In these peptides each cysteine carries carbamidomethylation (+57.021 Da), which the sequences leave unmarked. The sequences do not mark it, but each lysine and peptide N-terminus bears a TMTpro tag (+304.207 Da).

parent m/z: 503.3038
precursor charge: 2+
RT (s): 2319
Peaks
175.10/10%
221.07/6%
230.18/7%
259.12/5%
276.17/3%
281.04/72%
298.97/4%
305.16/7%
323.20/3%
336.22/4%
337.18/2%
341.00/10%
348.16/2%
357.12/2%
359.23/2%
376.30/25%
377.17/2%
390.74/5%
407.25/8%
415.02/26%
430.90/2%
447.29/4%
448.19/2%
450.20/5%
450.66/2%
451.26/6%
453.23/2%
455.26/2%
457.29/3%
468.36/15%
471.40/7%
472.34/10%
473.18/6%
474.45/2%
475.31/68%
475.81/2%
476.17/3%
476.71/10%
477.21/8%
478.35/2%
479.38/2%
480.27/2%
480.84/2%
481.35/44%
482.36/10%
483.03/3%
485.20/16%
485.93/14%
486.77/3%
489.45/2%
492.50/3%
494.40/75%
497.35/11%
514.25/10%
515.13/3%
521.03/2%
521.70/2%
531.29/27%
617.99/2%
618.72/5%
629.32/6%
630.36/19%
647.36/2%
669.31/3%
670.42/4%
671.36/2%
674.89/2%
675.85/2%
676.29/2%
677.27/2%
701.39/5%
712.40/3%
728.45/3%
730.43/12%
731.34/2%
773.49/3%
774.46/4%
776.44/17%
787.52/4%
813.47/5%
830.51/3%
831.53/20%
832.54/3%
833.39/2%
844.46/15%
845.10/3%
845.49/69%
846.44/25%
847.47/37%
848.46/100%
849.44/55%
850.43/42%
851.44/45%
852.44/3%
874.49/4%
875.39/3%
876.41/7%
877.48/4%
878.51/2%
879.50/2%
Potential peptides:
- AVPGTTR	60%
Precursor neutral mass: 1004.593 Da
Fragment ions:
- p-H2O++, 494.40
- b2, 475.31
- y5, 531.29
- b1, 376.30
- b6, 831.53
- y6, 630.36
- b5, 730.43
- y5-NH3, 514.25
- y1, 175.10
- b4, 629.32
- b6-H2O, 813.47
- y2-NH3, 259.12
- a2, 447.29
- b5-H2O, 712.40
- b2-H2O, 457.29
- b6 iso1, 832.54
- y2, 276.17
- y5-NH3 iso1, 515.13
- a1, 348.16
- y3, 377.17
- y3-H2O, 359.23
- b5 iso1, 731.34

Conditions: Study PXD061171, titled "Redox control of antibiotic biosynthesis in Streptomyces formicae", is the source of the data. Sample origin: Streptomyces formicae. Experimental condition: material: whole-cell biomass; medium: SFM agar; time: 5 days growth. Protease for the digest: trypsin. Fragmentation was carried out by CID, with Orbitrap Eclipse as the instrument. Low-resolution MS/MS; allow 0.5 m/z on fragment masses.